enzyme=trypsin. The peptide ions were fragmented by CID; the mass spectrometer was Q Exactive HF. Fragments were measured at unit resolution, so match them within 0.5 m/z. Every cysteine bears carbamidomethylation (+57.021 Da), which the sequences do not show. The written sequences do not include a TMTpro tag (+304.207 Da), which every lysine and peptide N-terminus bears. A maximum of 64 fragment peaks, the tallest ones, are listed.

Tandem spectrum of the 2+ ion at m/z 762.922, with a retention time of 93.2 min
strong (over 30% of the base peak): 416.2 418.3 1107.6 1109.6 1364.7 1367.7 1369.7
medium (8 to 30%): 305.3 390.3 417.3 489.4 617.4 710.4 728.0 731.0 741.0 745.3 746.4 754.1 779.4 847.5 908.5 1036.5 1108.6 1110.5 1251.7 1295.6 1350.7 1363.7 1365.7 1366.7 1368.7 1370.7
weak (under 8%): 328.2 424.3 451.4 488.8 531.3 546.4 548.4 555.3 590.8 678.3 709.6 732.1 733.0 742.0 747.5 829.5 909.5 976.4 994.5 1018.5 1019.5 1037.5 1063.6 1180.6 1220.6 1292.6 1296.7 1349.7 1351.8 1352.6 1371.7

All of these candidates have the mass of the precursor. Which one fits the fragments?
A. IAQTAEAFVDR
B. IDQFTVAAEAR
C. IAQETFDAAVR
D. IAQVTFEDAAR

C
Matched b and y ions stand at 7 for A, 4 for B, 18 for C and 7 for D.

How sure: very high, 99%
Matched peaks:
328.2	y3-NH3
390.3	a1
416.2	y4
417.3	y4 13C
418.3	b1
489.4	b2
531.3	y5
617.4	b3
678.3	y6
746.4	b4
747.5	b4 13C
754.1	precursor-H2O(2+)
779.4	y7
829.5	b5-H2O
847.5	b5
908.5	y8
909.5	y8 13C
994.5	b6
1018.5	y9-H2O
1019.5	y9-NH3
1036.5	y9
1037.5	y9 13C
1107.6	y10
1108.6	y10 13C
1109.6	b7
1110.5	b7 13C
1180.6	b8
1251.7	b9
1350.7	b10
1351.8	b10 13C